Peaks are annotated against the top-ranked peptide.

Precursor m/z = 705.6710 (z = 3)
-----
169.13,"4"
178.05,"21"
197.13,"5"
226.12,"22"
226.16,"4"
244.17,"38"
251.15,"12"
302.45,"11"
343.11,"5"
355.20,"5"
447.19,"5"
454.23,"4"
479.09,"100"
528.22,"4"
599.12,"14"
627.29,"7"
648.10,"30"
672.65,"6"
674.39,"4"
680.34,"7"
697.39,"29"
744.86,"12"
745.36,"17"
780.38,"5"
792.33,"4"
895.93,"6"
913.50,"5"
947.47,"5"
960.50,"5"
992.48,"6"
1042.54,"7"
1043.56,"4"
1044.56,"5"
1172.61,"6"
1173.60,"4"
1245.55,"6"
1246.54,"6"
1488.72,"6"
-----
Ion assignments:
y2+: 244.17
y6+: 697.39
y9+: 1042.54
y13+: 1488.72
y13++: 744.86
y14++: 780.38
y16++: 895.93
y18+++: 672.65
b2+: 197.13
b6+: 627.29
y2-H2O+: 226.16
y3-H2O+: 355.20
a2+: 169.13
internal PSFD: 447.19
internal PQVE: 454.23
internal PQC(+57.02)AA: 528.22
y13++ isotope: 745.36
Assignment: VPQC(+57.02)AAPSFDC(+57.02)GKPQVEPK
P(correct): 90%
Modified residues: carbamidomethylation on C4 and carbamidomethylation on C11 | Monoisotopic mass: 2113.9925 Da | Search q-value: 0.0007 | Protein match: Plasminogen (PLG, P00747) | Residues: 557-575 | Protein's organism: Homo sapiens | Cleavage: one end was not made by the enzyme

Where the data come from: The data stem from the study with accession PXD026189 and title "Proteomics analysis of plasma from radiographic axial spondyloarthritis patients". The sample analysed here came from Homo sapiens. The proteins were cleaved with trypsin. Instrument: Q Exactive HF.